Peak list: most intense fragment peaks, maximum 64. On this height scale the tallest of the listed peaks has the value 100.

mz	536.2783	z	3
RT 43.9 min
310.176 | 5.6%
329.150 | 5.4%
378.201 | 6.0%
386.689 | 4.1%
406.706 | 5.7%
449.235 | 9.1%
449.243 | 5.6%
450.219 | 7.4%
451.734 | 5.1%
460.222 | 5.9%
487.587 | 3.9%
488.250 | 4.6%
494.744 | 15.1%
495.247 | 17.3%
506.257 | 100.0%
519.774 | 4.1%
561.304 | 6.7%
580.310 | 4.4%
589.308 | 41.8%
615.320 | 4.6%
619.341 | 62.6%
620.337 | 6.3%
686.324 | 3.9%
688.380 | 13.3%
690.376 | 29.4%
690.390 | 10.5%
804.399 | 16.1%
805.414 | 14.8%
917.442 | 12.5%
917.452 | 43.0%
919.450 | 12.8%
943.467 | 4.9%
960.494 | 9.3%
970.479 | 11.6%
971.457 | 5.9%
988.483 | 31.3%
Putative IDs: {"SPHGPIVNDALGASSGK": "99%"}
PTMs: none | Elemental formula: C68H111N21O24 | Theoretical neutral mass: 1605.8111 Da | Matched intensity: 82% | Bonds covered: 8 of 16 | Measured neutral mass: 1605.813 Da | Order not fixed by the main ion series: S1-I6, S14-K17
Ion assignments:
ion	m/z
y7(2+)	310.176
y4	378.201
y5	449.235
b9-H2O(2+)	450.219
y10(2+)	460.222
y6-H2O	488.250
b10(2+)	494.744
b10(2+) M+1	495.247
y6	506.257
b6	589.308
b13(2+)	615.320
y7	619.341
b7	688.380
y8	690.376
y9	805.414
b9	917.452
y10	919.450
a10	960.494
b10-H2O	970.479
b10-NH3	971.457
b10	988.483

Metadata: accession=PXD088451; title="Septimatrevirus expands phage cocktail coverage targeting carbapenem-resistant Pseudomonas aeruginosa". Digest: trypsin. Recorded on timsTOF HT.